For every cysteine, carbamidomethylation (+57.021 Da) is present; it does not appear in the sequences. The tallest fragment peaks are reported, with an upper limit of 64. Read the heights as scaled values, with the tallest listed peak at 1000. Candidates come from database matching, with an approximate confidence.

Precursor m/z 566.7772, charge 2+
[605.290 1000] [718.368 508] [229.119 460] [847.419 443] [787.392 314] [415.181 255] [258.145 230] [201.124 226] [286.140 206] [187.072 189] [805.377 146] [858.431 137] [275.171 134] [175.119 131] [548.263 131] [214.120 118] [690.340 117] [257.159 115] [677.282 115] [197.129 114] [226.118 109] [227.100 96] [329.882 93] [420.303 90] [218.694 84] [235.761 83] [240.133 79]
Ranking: {"ADVEIGGTDQK": "probable", "ADVELGGTDQK": "outside chance"}
I/L variants: identical fragment masses.
Formula: C46H77N13O20
Explained intensity: 68%
Bonds covered: 6 of 10
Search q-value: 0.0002
Neutral mass: 1131.540 Da
Residues whose order the peaks leave open: A1-D2, G7-D9, Q10-K11
Matched peaks for the first candidate:
m/z 187.072: b2
m/z 201.124: internal-VE-CO
m/z 229.119: internal-VE
m/z 257.159: y2-H2O
m/z 258.145: a3
m/z 275.171: y2
m/z 286.140: b3
m/z 415.181: b4
m/z 548.263: y5
m/z 605.290: y6
m/z 718.368: y7
m/z 847.419: y8

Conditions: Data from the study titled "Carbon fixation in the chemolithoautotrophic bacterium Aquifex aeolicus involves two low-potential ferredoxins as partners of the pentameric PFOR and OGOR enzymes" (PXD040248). Organism(s): Aquifex aeolicus. The sample: strain: VF5; material: cells; medium: SME mineral medium with H2/CO2 and thiosulfate; time: late exponential phase; extract: soluble fraction. Enzyme used for proteolysis: trypsin. The instrument was Q Exactive, and the fragmentation method was HCD.